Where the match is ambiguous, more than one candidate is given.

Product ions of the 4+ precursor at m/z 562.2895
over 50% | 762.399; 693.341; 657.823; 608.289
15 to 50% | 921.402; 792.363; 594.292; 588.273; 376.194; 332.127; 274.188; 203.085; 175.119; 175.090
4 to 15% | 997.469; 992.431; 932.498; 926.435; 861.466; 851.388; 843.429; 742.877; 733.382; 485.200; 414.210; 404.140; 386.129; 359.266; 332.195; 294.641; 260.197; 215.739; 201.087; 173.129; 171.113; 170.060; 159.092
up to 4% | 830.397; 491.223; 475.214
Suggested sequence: ARADREETTGGAVAVSGSGDVLK, 90%
Chemical formula: C91H156N30O36; Monoisotopic mass: 2245.1299 Da; Mass error: -0.4 ppm; Matched intensity: 52%; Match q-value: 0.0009; Neutral mass: 2245.129 Da; Order taken from the database: A1-D4, R5-A12, S16-D20, L22-K23
Ion assignments:
b_14++ 693.341
b_12++ 608.289
b_13++ 657.823
y_8+ 762.399
y_9+ 861.466
b_15++ 742.877
y_2+ 260.197
y_3+ 359.266
y_10+ 932.498
int AV 171.113
b_4+ 414.210
Likely co-fragmented peptide: MAEFGPDSGGR (2+), giving y_1+ 175.119, b_2+ 203.085, b_3+ 332.127, y_4+ 376.194, y_5+ 491.223, y_6+ 588.273, y_8+ 792.363, y_9+ 921.402

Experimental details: The origin of the sample is Mus musculus. Conditions of this sample: material: nuclear extract; extract: GFP-trap immunoprecipitate. Digestion protease: trypsin. The instrument in this experiment was Q Exactive HF-X; ions were fragmented by HCD.